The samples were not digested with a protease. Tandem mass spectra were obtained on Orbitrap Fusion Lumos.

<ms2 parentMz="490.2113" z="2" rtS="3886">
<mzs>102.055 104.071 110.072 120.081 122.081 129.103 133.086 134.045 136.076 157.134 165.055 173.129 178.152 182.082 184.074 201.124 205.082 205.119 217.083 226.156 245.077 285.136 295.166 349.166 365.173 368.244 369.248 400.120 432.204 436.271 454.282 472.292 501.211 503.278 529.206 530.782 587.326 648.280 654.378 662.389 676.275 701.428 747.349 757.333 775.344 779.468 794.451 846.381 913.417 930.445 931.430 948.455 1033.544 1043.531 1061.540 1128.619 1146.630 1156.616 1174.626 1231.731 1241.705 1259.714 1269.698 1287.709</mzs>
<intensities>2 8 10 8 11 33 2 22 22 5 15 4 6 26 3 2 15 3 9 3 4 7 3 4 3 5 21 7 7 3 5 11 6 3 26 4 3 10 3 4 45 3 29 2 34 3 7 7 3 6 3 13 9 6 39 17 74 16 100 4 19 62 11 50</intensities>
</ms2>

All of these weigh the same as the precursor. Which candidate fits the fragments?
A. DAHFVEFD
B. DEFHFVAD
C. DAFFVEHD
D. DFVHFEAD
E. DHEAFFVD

Candidate B.

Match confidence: 98%
Ion assignments: 134.045 [y1 +D], 205.082 [y2 +A], 245.077 [b2 +DE], 529.206 [b4 +FH], 676.275 [b5 +F], 775.344 [b6 +V], 846.381 [b7 +A], 757.333 [b6-H2O], 217.083 [a2], 501.211 [a4], 648.280 [a5], 747.349 [a6], 432.204 [int. FHF], 102.055 [immonium E], 110.072 [immonium H], 120.081 [immonium F]